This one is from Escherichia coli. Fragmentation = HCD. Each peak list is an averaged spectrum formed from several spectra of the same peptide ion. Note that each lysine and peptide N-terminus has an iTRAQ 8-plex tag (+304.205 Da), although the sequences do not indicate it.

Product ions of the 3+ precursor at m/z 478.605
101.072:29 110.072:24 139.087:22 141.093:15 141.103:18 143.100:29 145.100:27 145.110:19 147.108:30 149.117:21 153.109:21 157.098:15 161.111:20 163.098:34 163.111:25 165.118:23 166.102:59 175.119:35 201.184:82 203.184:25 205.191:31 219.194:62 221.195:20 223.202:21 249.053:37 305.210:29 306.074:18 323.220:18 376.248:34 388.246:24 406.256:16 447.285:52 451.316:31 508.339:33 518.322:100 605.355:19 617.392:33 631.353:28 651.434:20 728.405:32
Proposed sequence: TAQTPGGTGALR
P(correct): 90%
Elemental formula: C53[13C]7H104N19[15N]O20
Intensity explained: 15%
Backbone bonds with an ion: 5 of 11
Protein: Aspartate aminotransferase (aspC, P00509)
Species: Escherichia coli
Residues the ladder does not order: A2-Q3, G6-L11
Identified fragments:
101.072 29 imm Q
110.072 24 ?
139.087 22 ?
141.093 15 ?
141.103 18 ?
143.100 29 ?
145.100 27 ?
145.110 19 ?
147.108 30 ?
149.117 21 ?
153.109 21 ?
157.098 15 ?
161.111 20 ?
163.098 34 ?
163.111 25 ?
165.118 23 ?
166.102 59 ?
175.119 35 y1
201.184 82 ?
203.184 25 ?
205.191 31 ?
219.194 62 ?
221.195 20 ?
223.202 21 ?
249.053 37 ?
305.210 29 whole tag
306.074 18 ?
323.220 18 ?
376.248 34 ?
388.246 24 ?
406.256 16 b1
447.285 52 ?
451.316 31 ?
508.339 33 ?
518.322 100 ?
605.355 19 b3
617.392 33 ?
631.353 28 y7
651.434 20 ?
728.405 32 y8